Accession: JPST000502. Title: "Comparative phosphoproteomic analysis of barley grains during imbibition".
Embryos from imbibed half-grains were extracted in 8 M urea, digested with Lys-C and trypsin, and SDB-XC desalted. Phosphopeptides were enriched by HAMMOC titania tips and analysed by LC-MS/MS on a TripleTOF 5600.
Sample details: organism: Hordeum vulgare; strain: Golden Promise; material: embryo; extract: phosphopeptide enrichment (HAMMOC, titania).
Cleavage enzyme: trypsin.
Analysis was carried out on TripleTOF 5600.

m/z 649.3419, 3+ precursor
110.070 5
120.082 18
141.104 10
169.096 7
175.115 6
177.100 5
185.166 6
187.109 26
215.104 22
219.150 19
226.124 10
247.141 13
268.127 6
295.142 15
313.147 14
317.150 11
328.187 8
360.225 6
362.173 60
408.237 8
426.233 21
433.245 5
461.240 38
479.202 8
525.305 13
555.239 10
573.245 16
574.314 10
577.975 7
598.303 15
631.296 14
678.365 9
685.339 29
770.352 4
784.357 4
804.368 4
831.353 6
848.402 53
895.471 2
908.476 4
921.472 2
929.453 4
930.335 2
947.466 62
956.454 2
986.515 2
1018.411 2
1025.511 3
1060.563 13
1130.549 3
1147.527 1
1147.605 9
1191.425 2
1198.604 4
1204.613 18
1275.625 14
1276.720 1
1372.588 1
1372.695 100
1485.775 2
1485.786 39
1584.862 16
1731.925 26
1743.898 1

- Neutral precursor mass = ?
  1945.004 Da [(m/z − 1.00728) × 3].

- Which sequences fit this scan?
  DVFVIPAGSIVYSANTHR
Confidence: 0.99
Could also be: none found

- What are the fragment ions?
  110.07 imm. H, 120.08 imm. F, 141.10 int. PA-CO, 169.10 int. PA, 187.11 a2, 215.10 b2, 362.17 b3, 426.23 int. PAGSI, 433.25 a4, 461.24 b4, 525.31 int. PAGSIV, 574.31 b5, 577.98 y16(3+), 598.30 y5, 685.34 y6, 848.40 y7, 929.45 y8-H2O, 947.47 y8, 1060.56 y9, 1130.55 y10-NH3, 1147.61 y10, 1204.61 y11, 1275.63 y12, 1372.70 y13, 1485.79 y14, 1584.86 y15, 1731.93 y16